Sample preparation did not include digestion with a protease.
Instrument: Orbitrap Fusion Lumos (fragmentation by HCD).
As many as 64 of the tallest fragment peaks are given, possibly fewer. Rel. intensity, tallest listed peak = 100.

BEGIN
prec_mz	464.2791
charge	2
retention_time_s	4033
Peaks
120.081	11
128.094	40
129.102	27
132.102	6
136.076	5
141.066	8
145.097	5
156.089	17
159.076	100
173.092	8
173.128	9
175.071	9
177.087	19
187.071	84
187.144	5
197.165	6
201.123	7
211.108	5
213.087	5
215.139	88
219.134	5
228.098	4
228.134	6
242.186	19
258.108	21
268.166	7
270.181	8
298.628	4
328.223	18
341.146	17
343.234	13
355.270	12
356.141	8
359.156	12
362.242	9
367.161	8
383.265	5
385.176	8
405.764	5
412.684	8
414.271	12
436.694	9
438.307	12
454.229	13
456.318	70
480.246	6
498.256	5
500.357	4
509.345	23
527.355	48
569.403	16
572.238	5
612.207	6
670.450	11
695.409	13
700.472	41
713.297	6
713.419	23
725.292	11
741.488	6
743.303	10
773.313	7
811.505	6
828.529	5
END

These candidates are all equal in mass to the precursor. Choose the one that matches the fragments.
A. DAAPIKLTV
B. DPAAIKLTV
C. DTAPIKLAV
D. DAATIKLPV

DAATIKLPV (D).

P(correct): 99%
Ions assigned:
- 215.139: y2
- 328.223: y3
- 456.318: y4
- 569.403: y5
- 670.450: y6
- 741.488: y7
- 187.071: b2
- 258.108: b3
- 359.156: b4
- 713.419: b7
- 438.307: y4-H2O
- 362.242: y7-H2O^2
- 341.146: b4-H2O
- 454.229: b5-H2O
- 695.409: b7-H2O
- 159.076: a2
- 145.097: int AT-CO
- 173.092: int AT
- 242.186: int IK
- 343.234: int TIK
- 355.270: int IKL
- 414.271: int ATIK